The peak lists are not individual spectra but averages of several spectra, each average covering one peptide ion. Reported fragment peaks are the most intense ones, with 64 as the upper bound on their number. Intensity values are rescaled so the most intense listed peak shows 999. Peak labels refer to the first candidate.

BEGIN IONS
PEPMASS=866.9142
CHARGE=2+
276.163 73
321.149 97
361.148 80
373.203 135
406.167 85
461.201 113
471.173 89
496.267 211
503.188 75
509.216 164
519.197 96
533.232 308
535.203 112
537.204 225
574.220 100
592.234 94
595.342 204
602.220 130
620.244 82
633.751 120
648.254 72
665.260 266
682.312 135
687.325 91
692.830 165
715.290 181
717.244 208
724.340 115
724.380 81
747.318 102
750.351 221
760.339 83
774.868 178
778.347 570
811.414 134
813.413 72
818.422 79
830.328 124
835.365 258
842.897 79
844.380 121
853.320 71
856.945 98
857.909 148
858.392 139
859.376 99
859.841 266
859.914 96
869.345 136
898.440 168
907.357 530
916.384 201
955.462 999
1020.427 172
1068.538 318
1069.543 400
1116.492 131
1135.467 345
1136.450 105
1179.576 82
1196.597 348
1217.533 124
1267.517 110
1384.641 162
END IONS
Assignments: 496.267 [y4]; 595.342 [y5]; 724.380 [y6]; 811.414 [y7]; 898.440 [y8]; 955.462 [y9]; 1068.538 [y10]; 1196.597 [y11]; 1384.641 [y13]; 692.830 [y13++]; 406.167 [b5]; 537.204 [b6]; 665.260 [b7]; 778.347 [b8]; 835.365 [b9]; 1179.576 [y11-NH3]; 519.197 [b6-H2O]; 760.339 [b8-H2O]; 509.216 [a6]; 750.351 [a8]; 857.909 [p-H2O++]; 858.392 [p-NH3++]; 1069.543 [y10 M+1]
Likeliest peptide: GGAYGMQIGSSEVTFTK
Confidence: confident, 99%
Modified residues: none | Chemical formula: C75H117N19O26S | Theoretical neutral mass: 1731.8138 Da

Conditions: The sample originates from Zea mays. Frag. method: CID.